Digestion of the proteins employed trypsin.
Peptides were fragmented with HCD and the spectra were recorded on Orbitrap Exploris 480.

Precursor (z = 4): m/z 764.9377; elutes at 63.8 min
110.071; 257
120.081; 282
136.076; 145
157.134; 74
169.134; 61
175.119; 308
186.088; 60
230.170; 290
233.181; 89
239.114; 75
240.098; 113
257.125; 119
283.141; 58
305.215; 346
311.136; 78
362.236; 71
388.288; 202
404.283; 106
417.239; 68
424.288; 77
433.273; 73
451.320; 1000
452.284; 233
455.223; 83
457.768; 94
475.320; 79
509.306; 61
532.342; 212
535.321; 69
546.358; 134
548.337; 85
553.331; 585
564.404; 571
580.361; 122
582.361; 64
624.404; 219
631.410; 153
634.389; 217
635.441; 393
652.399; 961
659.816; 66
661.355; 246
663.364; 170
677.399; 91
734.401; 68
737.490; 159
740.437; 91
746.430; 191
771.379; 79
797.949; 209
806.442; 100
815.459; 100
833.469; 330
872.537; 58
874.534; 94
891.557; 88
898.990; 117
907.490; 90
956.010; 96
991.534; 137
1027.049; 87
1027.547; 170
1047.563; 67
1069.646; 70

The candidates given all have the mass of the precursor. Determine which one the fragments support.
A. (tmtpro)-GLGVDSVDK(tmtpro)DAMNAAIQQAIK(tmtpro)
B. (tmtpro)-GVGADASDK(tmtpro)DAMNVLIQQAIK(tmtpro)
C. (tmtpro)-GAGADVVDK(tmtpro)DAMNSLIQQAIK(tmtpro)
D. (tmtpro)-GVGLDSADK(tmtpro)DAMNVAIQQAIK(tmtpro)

A. Count of matched b and y ions: 17 for A, 6 for B, 7 for C and 10 for D.

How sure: high
Peaks accounted for: {"257.125": "int(NAA)", "305.215": "whole tag", "362.236": "b1", "451.320": "y1", "475.320": "b2", "532.342": "b3", "564.404": "y2", "631.410": "b4", "635.441": "y3", "663.364": "int(DK(tmtpro)D)", "734.401": "int(DK(tmtpro)DA)", "740.437": "b9 2+", "746.430": "b5", "797.949": "b10 2+", "815.459": "b6-H2O", "833.469": "b6", "874.534": "y5-NH3", "891.557": "y5", "898.990": "b12 2+", "956.010": "b13 2+", "991.534": "b14 2+", "1027.049": "b15 2+", "1027.547": "b15 2+ isotope", "1047.563": "b8"}